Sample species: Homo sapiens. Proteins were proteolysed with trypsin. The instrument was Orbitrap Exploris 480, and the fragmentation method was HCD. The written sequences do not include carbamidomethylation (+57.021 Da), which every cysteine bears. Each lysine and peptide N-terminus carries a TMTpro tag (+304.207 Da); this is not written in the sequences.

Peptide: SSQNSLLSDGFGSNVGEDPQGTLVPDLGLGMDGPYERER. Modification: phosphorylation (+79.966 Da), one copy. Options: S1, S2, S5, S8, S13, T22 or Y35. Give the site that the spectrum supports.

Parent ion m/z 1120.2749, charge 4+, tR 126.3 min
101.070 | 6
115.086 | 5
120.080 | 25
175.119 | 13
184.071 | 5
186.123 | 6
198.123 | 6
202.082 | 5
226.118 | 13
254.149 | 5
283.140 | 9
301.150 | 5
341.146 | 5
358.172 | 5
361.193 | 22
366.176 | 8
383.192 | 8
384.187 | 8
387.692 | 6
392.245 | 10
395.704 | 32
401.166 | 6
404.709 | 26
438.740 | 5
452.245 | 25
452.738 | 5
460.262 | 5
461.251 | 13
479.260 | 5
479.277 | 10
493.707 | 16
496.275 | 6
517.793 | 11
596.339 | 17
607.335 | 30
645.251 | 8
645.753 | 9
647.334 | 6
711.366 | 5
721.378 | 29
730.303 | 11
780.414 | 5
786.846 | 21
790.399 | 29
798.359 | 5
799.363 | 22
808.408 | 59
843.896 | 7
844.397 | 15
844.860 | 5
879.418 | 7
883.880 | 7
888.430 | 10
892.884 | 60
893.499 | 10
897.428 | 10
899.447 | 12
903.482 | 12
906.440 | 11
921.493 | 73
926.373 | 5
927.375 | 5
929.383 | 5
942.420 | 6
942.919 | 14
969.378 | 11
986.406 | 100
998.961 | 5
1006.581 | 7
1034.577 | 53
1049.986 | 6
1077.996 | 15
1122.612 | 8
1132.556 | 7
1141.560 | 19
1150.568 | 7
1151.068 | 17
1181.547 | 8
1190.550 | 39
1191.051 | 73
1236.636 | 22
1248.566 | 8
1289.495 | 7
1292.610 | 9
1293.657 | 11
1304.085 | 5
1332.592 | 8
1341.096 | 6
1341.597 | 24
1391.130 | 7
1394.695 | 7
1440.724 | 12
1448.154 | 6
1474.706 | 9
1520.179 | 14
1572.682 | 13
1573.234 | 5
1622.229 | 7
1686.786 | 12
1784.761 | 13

On the basis of y13^2+ at 786.846, y15^2+ at 892.884 and y7 at 986.406, the site that fits is Y35, not T22. Ion evidence (y15^2+ at 892.884, y7 at 986.406 and y21^2+ at 1190.550) fits Y35, not S13. Y35 fits y15^2+ at 892.884, y7 at 986.406 and y21^2+ at 1190.550; the alternative, S8, fails to. Modified at Y35: SSQNSLLSDGFGSNVGEDPQGTLVPDLGLGMDGPY[+79.9663]ERER.

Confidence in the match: secure, 99%
Fragment annotation:
175.12,y1
460.26,y3
929.38,y6
986.41,y7
493.71,y7^2+
1289.50,y10
645.25,y10^2+
730.30,y12^2+
1572.68,y13
786.85,y13^2+
1784.76,y15
892.88,y15^2+
942.42,y16^2+
998.96,y17^2+
1078.00,y19^2+
1190.55,y21^2+
1341.10,y24^2+
392.25,b1
479.28,b2
607.34,b3
721.38,b4
808.41,b5
921.49,b6
1034.58,b7
1236.64,b9
1293.66,b10
1440.72,b11
969.38,y7-NH3
883.88,y15-H2O^2+
1181.55,y21-H2O^2+
1332.59,y24-NH3^2+
790.40,b5-H2O
903.48,b6-H2O
780.41,a5
893.50,a6
1006.58,a7
184.07,NS-H2O internal
198.12,PQ-CO internal
202.08,NS internal
226.12,PQ internal
283.14,PQG internal
301.15,SNV internal
341.15,DPQ internal
358.17,GSNV internal
383.19,PDLG internal
384.19,PQGT internal
401.17,VGED internal
496.28,PDLGL internal
596.34,PQGTLV internal
101.07,imm(Q)
120.08,imm(F)
645.75,y10^2+ iso1
1191.05,y21^2+ iso1